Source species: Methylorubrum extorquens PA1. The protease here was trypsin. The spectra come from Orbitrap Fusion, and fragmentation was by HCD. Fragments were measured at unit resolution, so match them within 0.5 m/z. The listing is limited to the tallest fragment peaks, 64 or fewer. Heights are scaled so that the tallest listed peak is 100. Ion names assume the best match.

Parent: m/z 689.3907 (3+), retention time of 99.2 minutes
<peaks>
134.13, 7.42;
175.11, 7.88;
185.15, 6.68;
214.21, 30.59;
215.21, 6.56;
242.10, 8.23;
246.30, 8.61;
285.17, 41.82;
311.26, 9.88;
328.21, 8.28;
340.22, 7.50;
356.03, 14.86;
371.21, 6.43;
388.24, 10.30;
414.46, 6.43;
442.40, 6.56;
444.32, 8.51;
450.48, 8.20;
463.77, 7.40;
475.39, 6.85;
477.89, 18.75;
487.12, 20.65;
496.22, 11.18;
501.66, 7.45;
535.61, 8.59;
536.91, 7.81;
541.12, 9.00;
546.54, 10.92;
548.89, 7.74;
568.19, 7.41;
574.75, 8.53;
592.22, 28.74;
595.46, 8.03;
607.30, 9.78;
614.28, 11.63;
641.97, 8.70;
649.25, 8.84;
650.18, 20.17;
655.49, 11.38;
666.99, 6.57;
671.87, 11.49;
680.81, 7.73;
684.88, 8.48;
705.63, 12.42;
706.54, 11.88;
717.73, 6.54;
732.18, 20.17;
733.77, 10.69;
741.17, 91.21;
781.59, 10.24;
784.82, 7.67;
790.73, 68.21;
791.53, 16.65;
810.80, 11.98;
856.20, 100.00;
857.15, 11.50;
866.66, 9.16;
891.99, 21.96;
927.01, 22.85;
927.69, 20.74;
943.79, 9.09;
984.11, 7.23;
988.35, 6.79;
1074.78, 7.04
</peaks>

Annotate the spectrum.
* 175.11 = y1 +R
* 614.28 = y6
* 442.40 = y8++ +LR
* 477.89 = y9++ +A
* 535.61 = y10++ +D
* 705.63 = y13++ +NLL
* 741.17 = y14++ +A
* 790.73 = y15++ +V
* 856.20 = y16++ +M
* 891.99 = y17++ +A
* 927.01 = y18++ +A
* 984.11 = y19++ +N
* 214.21 = b2 +VN
* 285.17 = b3 +A
* 356.03 = b4 +A
* 487.12 = b5 +M
* 649.25 = b13++
* 810.80 = b16++ +RPA
* 781.59 = y15-H2O++
* 568.19 = b6-H2O
* 592.22 = b12++ or y11++

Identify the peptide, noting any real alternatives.
VNAAMVANLLDALRPAASLR 0.99

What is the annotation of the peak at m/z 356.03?
What appears at m/z 356.03 is b4, namely the first 4 residues (VNAA), charge 1+.

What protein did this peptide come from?
SDR family oxidoreductase (KEC54_22295, A0AAX3WGC9), residues 84 to 103.

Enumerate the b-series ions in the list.
b2, b3, b4, b5, b13 and b16.

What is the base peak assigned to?
m/z 856.20 is identified as y16++, representing the last 16 residues (MVANLLDALRPAASLR), charge 2+.